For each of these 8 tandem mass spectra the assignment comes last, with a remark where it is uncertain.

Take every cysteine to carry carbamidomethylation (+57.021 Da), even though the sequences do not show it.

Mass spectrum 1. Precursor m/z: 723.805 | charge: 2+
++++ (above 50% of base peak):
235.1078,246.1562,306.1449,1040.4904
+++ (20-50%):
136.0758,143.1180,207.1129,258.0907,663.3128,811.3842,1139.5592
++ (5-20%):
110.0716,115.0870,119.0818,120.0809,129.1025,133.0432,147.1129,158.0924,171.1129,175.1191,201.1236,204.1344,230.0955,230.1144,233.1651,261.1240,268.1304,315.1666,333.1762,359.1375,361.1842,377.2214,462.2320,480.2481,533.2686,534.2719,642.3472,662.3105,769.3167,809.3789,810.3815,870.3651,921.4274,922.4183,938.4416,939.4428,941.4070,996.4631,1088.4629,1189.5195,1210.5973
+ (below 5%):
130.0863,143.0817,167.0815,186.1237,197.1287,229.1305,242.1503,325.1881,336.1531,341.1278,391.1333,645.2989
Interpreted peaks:
* 147.1129 = y1
* 204.1344 = y2
* 333.1762 = y3
* 480.2481 = y4
* 769.3167 = y6
* 870.3651 = y7
* 941.4070 = y8
* 1088.4629 = y9
* 1189.5195 = y10
* 258.0907 = b2
* 359.1375 = b3
* 129.1025 = y1-18
* 130.0863 = y1-17
* 186.1237 = y2-18
* 315.1666 = y3-18
* 462.2320 = y4-18
* 341.1278 = b3-18
* 230.0955 = a2
* 120.0809 = immonium F
* 133.0432 = immonium C(cam)
Potential peptides:
1. PCTFATCEFEGK, probability 0.90
Modified residues: only the fixed ones | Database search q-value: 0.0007

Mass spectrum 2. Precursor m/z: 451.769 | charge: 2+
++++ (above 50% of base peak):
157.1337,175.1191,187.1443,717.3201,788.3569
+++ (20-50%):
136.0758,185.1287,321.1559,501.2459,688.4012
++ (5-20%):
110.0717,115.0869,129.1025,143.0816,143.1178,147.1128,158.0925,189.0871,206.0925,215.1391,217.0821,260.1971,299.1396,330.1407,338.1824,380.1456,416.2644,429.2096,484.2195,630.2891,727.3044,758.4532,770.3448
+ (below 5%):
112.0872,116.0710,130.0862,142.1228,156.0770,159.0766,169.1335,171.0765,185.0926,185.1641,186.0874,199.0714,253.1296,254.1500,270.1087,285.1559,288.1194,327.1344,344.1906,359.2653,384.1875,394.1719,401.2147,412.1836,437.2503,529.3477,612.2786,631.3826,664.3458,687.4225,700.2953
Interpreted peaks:
* 147.1128 = y1
* 260.1971 = y2
* 359.2653 = y3
* 631.3826 = y6
* 688.4012 = y7
* 215.1391 = b2
* 129.1025 = y1-18
* 130.0862 = y1-17
* 254.1500 = b3-18
* 187.1443 = a2
Potential peptides:
1. TLGSGQVIK, probability 0.70
2. anything else, probability 0.30

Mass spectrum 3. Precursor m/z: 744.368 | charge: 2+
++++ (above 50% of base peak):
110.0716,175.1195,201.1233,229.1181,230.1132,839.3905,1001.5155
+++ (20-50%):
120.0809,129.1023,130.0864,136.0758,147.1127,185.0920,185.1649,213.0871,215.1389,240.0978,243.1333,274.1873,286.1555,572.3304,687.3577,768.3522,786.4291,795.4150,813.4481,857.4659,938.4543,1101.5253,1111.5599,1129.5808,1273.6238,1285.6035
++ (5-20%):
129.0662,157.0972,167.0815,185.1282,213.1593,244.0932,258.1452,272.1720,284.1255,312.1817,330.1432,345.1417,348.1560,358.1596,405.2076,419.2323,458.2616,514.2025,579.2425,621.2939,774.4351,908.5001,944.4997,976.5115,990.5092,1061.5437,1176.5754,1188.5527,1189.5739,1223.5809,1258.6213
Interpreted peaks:
* 175.1195 = y1
* 312.1817 = y2
* 572.3304 = y4
* 687.3577 = y5
* 786.4291 = y6
* 857.4659 = y7
* 944.4997 = y8
* 1001.5155 = y9
* 1129.5808 = y10
* 1258.6213 = y11
* 229.1181 = b2
* 358.1596 = b3
* 1111.5599 = y10-18
* 621.2939 = y11-17(2+)
* 201.1233 = a2
* 258.1452 = int. SAV
* 110.0716 = immonium H
* 120.0809 = immonium F
Potential peptides:
1. DLEQGSAVDFLHR with an M+1 precursor, probability 0.99
Modified residues: none | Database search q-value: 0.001

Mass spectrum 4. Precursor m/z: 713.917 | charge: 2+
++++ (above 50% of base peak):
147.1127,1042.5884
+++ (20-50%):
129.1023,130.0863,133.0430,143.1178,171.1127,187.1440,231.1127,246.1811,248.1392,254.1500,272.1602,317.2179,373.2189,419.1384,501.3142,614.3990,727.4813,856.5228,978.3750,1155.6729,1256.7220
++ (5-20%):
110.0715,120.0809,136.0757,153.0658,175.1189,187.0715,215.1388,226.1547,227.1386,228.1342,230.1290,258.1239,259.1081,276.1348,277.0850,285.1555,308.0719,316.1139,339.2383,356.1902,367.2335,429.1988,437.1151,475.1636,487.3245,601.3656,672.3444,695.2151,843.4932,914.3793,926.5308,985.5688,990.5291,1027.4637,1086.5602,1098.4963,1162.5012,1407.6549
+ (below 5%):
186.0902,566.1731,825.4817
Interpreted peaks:
* 175.1189 = y1
* 373.2189 = y3
* 501.3142 = y4
* 614.3990 = y5
* 727.4813 = y6
* 856.5228 = y7
* 985.5688 = y8
* 1042.5884 = y9
* 1155.6729 = y10
* 1256.7220 = y11
* 171.1127 = b2
* 272.1602 = b3
* 356.1902 = y3-17
* 254.1500 = b3-18
* 367.2335 = b4-18
* 143.1178 = a2
* 187.0715 = int. GE
* 187.1440 = int. LT-28
* 215.1388 = int. LT
* 226.1547 = int. KP
* 316.1139 = int. GEE
* 339.2383 = int. IKP
* 429.1988 = int. LGEE
Potential peptides:
1. GLTLGEELIKPTR, probability 0.99
Modified residues: none | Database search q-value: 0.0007

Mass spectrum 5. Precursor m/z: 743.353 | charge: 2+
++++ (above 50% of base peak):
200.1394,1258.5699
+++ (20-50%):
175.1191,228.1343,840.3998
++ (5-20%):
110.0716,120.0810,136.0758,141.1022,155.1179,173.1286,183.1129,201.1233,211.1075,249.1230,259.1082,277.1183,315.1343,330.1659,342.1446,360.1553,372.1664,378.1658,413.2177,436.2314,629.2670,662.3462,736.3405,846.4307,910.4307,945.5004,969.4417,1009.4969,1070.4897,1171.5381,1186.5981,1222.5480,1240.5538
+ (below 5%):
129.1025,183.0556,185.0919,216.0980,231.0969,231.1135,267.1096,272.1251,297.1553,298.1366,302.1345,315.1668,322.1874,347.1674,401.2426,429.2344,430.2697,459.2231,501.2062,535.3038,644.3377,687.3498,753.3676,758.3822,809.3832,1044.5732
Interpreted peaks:
* 175.1191 = y1
* 322.1874 = y2
* 436.2314 = y3
* 535.3038 = y4
* 753.3676 = y5
* 840.3998 = y6
* 969.4417 = y7
* 1070.4897 = y8
* 1171.5381 = y9
* 1258.5699 = y10
* 228.1343 = b2
* 315.1668 = b3
* 736.3405 = y5-17
* 1240.5538 = y10-18
* 211.1075 = b2-17
* 297.1553 = b3-18
* 298.1366 = b3-17
* 200.1394 = a2
* 173.1286 = int. IS-28
* 183.1129 = int. IS-18
* 201.1233 = int. IS
* 231.0969 = int. TE
* 120.0810 = immonium F
Potential peptides:
1. NISTTESW[Dioxidation]VNFR, probability 0.90
Modified residues: dioxidation on W8 | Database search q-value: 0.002

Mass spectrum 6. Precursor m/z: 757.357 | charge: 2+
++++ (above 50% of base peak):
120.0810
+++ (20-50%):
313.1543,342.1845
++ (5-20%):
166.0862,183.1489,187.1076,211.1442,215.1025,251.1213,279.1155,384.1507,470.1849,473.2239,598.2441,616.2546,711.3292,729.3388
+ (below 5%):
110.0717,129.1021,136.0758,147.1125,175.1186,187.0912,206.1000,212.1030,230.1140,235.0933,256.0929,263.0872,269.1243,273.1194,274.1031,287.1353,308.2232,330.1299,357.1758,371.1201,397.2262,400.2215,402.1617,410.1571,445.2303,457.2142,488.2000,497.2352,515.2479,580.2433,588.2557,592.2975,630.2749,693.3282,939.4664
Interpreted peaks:
* 166.0862 = y1
* 313.1543 = y2
* 215.1025 = b2
* 330.1299 = b3
* 488.2000 = b5
* 616.2546 = b6
* 729.3388 = b7
* 939.4664 = b9
* 470.1849 = b5-18
* 598.2441 = b6-18
* 711.3292 = b7-18
* 187.1076 = a2
* 183.1489 = int. IP-28
* 211.1442 = int. IP
* 212.1030 = int. TQ-18
* 230.1140 = int. TQ
* 235.0933 = int. MM-28
* 251.1213 = int. MF-28
* 256.0929 = int. DGT-18
* 263.0872 = int. MM
* 269.1243 = int. GTQ-18
* 274.1031 = int. DGT
* 279.1155 = int. MF
* 287.1353 = int. GTQ
* 342.1845 = int. PIM
* 400.2215 = int. GTQI
* 402.1617 = int. DGTQ
* 410.1571 = int. MMF
* 473.2239 = int. PIMM
* 120.0810 = immonium F
Potential peptides:
1. DVDGTQIPIMMFF, probability 0.99
Modified residues: none | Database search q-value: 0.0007

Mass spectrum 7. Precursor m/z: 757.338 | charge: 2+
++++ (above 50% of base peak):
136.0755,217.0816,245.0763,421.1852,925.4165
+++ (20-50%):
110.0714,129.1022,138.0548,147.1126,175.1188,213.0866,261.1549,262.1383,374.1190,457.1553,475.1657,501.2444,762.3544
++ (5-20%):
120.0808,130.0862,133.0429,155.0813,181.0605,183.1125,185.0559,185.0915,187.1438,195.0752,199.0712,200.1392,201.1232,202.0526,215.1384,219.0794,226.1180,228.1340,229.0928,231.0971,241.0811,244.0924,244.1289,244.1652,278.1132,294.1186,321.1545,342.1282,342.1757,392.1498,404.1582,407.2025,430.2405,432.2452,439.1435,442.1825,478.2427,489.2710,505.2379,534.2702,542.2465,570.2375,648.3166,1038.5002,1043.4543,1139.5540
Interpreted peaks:
* 147.1126 = y1
* 261.1549 = y2
* 421.1852 = y3
* 534.2702 = y4
* 648.3166 = y5
* 762.3544 = y6
* 925.4165 = y7
* 1038.5002 = y8
* 1139.5540 = y9
* 245.0763 = b2
* 374.1190 = b3
* 475.1657 = b4
* 129.1022 = y1-18
* 130.0862 = y1-17
* 244.1289 = y2-17
* 404.1582 = y3-17
* 457.1553 = b4-18
* 570.2375 = b5-18
* 217.0816 = a2
* 187.1438 = int. TL-28
* 200.1392 = int. NI-28
* 213.0866 = int. ET-18
* 215.1384 = int. TL
* 228.1340 = int. NI
* 229.0928 = int. NN
* 231.0971 = int. ET
* 278.1132 = int. YN
* 342.1757 = int. NNI
* 505.2379 = int. LYNN
* 133.0429 = immonium C(cam)
* 136.0755 = immonium Y
Potential peptides:
1. DEETLYNNICNK with an M+1 precursor, probability 0.99
Modified residues: only the fixed ones | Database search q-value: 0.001

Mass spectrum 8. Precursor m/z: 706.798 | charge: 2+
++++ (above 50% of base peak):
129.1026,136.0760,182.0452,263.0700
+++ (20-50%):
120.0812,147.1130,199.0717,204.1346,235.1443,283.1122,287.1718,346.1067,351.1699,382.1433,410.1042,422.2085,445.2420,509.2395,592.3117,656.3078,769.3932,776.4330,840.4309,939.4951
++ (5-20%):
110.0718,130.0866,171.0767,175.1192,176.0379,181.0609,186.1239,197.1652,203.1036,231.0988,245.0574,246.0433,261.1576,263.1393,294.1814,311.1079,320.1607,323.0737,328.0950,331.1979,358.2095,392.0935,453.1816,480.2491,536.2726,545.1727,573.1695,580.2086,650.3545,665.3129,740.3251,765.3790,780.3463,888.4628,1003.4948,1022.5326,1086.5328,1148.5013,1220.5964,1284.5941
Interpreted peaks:
* 147.1130 = y1
* 204.1346 = y2
* 351.1699 = y3
* 422.2085 = y4
* 509.2395 = y5
* 656.3078 = y6
* 769.3932 = y7
* 840.4309 = y8
* 1003.4948 = y9
* 410.1042 = b3
* 573.1695 = b4
* 129.1026 = y1-18
* 130.0866 = y1-17
* 186.1239 = y2-18
* 287.1718 = y3-64
* 358.2095 = y4-64
* 445.2420 = y5-64
* 592.3117 = y6-64
* 776.4330 = y8-64
* 939.4951 = y9-64
* 392.0935 = b3-18
* 545.1727 = a4
* 453.1816 = int. FSAM[Oxidation]
* 120.0812 = immonium F
* 136.0760 = immonium Y
Potential peptides:
1. DMM[Dioxidation]YALFSAM[Oxidation]GK, probability 0.80
2. DM[Dioxidation]MYALFSAM[Oxidation]GK, probability 0.05

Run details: The study covers Spodoptera frugiperda and Trichoplusia ni. Digestion of the proteins employed trypsin. Charge deconvolution was applied to those fragments whose charge was readable.